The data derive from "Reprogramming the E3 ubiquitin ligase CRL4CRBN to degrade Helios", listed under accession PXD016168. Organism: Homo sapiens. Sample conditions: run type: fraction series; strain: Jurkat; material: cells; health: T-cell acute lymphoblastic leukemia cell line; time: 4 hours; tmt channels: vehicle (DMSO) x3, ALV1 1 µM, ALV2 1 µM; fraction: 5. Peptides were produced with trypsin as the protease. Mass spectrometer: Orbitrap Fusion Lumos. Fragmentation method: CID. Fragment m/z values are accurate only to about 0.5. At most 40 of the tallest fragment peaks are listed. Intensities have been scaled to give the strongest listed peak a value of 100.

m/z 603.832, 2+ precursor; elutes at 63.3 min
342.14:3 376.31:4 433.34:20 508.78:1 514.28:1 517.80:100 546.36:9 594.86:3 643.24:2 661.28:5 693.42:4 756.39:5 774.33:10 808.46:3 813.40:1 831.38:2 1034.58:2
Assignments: y7^2+ = 517.80 | y2 = 433.34 | b7 = 774.33 | y3 = 546.36 | b7-H2O = 756.39 | b6 = 661.28 | y4 = 693.42 | y1 = 376.31 | y5 = 808.46 | precursor-H2O^2+ = 594.86 | b6-H2O = 643.24 | y7 = 1034.58 | b8 = 831.38 | b5 = 514.28 | b8-H2O = 813.40
Best hit: TAPEDFLGK[+229.1629]
Posterior probability: 0.99
Runners-up: nothing close
Modifications: a TMT 6/10/11-plex tag on K9
Elemental formula: C52[13C]4H88N11[15N]O17
Calculated mass: 1205.6495 Da
Explained intensity: 98%
Protein match: THO complex subunit 1 (THOC1, Q96FV9)
Protein positions: 417-425
Organism: Homo sapiens
Observed mass: 1205.649 Da
Order taken from the database: T1-A2, P3-E4